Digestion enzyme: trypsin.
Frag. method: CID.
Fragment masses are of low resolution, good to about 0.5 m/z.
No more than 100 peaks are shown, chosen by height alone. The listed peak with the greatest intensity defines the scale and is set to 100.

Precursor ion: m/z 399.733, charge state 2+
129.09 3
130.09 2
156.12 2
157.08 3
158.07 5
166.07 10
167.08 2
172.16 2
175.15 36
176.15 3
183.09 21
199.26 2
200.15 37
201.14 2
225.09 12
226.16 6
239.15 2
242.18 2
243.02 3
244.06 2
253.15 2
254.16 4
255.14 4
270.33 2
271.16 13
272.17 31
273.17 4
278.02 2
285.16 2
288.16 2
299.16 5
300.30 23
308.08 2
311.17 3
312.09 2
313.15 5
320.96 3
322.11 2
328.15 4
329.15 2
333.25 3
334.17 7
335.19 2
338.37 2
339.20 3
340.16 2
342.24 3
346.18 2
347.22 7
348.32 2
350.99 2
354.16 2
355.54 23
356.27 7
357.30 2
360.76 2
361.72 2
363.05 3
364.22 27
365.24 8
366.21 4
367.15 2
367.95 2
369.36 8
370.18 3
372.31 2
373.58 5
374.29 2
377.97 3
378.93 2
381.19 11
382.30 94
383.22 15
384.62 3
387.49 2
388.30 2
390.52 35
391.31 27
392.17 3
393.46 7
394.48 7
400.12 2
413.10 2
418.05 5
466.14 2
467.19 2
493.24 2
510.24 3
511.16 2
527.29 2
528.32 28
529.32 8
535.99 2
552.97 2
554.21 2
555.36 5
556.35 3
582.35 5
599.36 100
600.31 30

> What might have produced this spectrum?
AQAQKPR
Match probability: 0.95

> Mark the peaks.
157.08 → y1-H2O
158.07 → y1-NH3
175.15 → y1
183.09 → b2-NH3
200.15 → b2
253.15 → b3-H2O
271.16 → b3
272.17 → y2
300.30 → y5++
364.22 → y6++
381.19 → b4-H2O
382.30 → y3-H2O
390.52 → prec-H2O++
528.32 → y4
529.32 → y4 M+1
582.35 → y5-NH3
599.36 → y5
600.31 → y5 M+1